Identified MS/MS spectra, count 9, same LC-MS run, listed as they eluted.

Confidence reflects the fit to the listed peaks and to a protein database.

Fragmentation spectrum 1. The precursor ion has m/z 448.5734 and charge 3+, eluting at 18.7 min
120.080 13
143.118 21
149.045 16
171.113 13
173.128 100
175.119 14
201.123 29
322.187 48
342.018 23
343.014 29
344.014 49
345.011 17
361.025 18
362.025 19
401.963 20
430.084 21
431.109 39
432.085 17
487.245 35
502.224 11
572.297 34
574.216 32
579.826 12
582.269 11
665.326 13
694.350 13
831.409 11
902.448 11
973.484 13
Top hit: SLGIAADFHEKR 90%
Monoisotopic mass: 1342.6993 Da | Backbone bonds with an ion: 5 of 11 | Observed mass: 1342.698 Da | Residues whose order the peaks leave open: S1-L2, G3-I4, D7-K11
Annotation: 120.08 imm F | 173.13 a2 | 175.12 y1 | 201.12 b2 | 487.25 y8²⁺ | 572.30 y10²⁺ | 831.41 y6 | 902.45 y7 | 973.48 y8

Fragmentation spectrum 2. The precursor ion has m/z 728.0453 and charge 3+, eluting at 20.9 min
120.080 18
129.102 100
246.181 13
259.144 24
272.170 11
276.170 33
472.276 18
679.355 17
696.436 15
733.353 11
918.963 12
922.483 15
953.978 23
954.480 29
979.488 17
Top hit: FKAEASLKEQAFVM(ox)NPEVK 90%
Monoisotopic mass: 2181.1140 Da | Backbone bonds with an ion: 5 of 18 | Observed mass: 2181.114 Da | Residues whose order the peaks leave open: F1-K2, A3-A11, F12-V13, M14-N15, P16-E17, V18-K19
Annotation: 120.08 imm F | 129.10 y1-H2O | 246.18 y2 | 259.14 b2-NH3 | 276.17 b2 | 472.28 y4 | 733.35 y6 | 953.98 y17²⁺ | 954.48 y17²⁺ iso1 | 979.49 y8

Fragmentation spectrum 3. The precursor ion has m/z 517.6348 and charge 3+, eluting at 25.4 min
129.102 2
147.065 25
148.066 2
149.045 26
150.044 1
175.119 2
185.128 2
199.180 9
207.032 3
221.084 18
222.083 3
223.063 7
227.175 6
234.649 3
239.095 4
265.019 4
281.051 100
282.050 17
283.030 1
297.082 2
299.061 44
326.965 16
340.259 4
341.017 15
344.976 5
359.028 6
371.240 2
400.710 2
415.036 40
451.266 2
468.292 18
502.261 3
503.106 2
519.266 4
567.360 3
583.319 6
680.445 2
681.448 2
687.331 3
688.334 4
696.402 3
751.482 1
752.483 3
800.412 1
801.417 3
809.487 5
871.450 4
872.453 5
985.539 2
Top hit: ASGKDEVIALVPPVR 90%
Monoisotopic mass: 1549.8828 Da | Backbone bonds with an ion: 7 of 14 | Observed mass: 1549.883 Da | Residues whose order the peaks leave open: A1-V7, P13-V14
Annotation: 175.12 y1 | 234.65 y4²⁺ | 371.24 y3 | 400.71 b8²⁺ | 451.27 y4-NH3 | 468.29 y4 | 567.36 y5 | 680.45 y6 | 687.33 b7 | 751.48 y7 | 800.41 b8 | 871.45 b9

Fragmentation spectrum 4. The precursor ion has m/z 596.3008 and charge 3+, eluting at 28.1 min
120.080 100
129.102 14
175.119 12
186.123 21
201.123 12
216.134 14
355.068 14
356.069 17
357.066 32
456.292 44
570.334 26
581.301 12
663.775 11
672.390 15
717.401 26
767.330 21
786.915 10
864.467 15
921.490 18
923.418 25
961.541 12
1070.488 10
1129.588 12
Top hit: DGSHIEQVGFFNPIAR 90%
Monoisotopic mass: 1785.8798 Da | Backbone bonds with an ion: 7 of 15 | Observed mass: 1785.881 Da | Residues whose order the peaks leave open: D1-Q7, P13-A15
Annotation: 120.08 imm F | 175.12 y1 | 456.29 y4 | 570.33 y5 | 717.40 y6 | 767.33 b7 | 864.47 y7 | 921.49 y8 | 923.42 b9 | 1070.49 b10

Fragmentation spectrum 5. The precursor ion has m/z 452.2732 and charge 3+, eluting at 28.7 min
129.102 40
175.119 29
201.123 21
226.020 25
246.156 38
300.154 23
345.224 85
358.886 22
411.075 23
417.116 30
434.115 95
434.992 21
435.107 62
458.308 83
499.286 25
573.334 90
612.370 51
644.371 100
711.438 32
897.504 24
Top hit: AKLEGLVADLVAR 99%
Monoisotopic mass: 1353.7980 Da | Backbone bonds with an ion: 8 of 12 | Observed mass: 1353.798 Da | Residues whose order the peaks leave open: A1-G5
Annotation: 175.12 y1 | 246.16 y2 | 300.15 int. LEG | 345.22 y3 | 458.31 y4 | 499.29 b5 | 573.33 y5 | 612.37 b6 | 644.37 y6 | 711.44 b7 | 897.50 b9

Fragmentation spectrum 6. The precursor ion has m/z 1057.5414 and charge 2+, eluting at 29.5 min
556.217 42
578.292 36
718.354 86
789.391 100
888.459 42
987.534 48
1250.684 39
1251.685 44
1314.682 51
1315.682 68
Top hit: EGVQC(cam)LIGNGVVVAPDALM(ox)R 90%
Monoisotopic mass: 2113.0660 Da | Backbone bonds with an ion: 5 of 19 | Observed mass: 2113.068 Da | Residues whose order the peaks leave open: E1-I7, G8-V11, P15-R20
Annotation: 556.22 b5-H2O | 718.35 y6 | 789.39 y7 | 888.46 y8 | 987.53 y9 | 1250.68 y13-CH4SO | 1251.69 y13-CH4SO iso1 | 1314.68 y13 | 1315.68 y13 iso1

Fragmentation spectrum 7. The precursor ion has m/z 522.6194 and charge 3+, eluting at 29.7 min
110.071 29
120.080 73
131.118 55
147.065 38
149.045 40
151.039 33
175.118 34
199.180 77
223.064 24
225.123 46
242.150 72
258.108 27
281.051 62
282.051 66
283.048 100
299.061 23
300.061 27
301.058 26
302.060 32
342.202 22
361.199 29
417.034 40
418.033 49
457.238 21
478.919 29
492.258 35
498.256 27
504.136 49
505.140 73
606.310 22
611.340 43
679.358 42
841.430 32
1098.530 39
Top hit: LQLIDAATELHWR 99%
Monoisotopic mass: 1564.8362 Da | Backbone bonds with an ion: 9 of 12 | Observed mass: 1564.836 Da | Residues whose order the peaks leave open: L1-Q2, T8-E9
Annotation: 110.07 imm H | 175.12 y1 | 225.12 b2-NH3 | 242.15 b2 | 258.11 int. DAA | 342.20 int. LID | 361.20 y2 | 492.26 y8²⁺ | 498.26 y3 | 606.31 y10²⁺ | 611.34 y4 | 841.43 y6 | 1098.53 y9

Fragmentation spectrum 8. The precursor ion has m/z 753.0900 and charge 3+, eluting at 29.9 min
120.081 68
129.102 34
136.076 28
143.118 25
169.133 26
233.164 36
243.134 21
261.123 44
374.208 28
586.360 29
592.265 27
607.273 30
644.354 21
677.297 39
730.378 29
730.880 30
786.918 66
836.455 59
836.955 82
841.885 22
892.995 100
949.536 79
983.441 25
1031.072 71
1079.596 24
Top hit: VPYLLVIGDREVETQTVAVR 90%
Monoisotopic mass: 2256.2478 Da | Backbone bonds with an ion: 8 of 19 | Observed mass: 2256.248 Da | Residues whose order the peaks leave open: G8-D9, R10-R20
Annotation: 136.08 imm Y | 169.13 a2 | 261.12 int. PY | 374.21 int. PYL | 586.36 b5 | 644.35 y11²⁺ | 730.38 y13²⁺ | 730.88 y13²⁺ iso1 | 786.92 y14²⁺ | 836.46 y15²⁺ | 836.96 y15²⁺ iso1 | 893.00 y16²⁺ | 949.54 y17²⁺ | 1031.07 y18²⁺ | 1079.60 y19²⁺

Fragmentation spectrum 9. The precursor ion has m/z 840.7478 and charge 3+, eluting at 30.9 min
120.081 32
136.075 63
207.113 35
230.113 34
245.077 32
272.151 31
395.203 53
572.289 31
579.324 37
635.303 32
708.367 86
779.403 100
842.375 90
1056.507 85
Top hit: AYTEGITQLTTADVNYAEALGYR 90%
Monoisotopic mass: 2519.2180 Da | Backbone bonds with an ion: 6 of 22 | Observed mass: 2519.222 Da | Residues whose order the peaks leave open: A1-I6, T7-V14, N15-Y16, A19-L20, G21-R23
Annotation: 136.08 imm Y | 207.11 a2 | 230.11 int. TQ | 395.20 y3 | 579.32 y5 | 635.30 b6 | 708.37 y6 | 779.40 y7 | 1056.51 y9

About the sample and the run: The protein sample was treated with trypsin for digestion. Source instrument: Orbitrap Astral.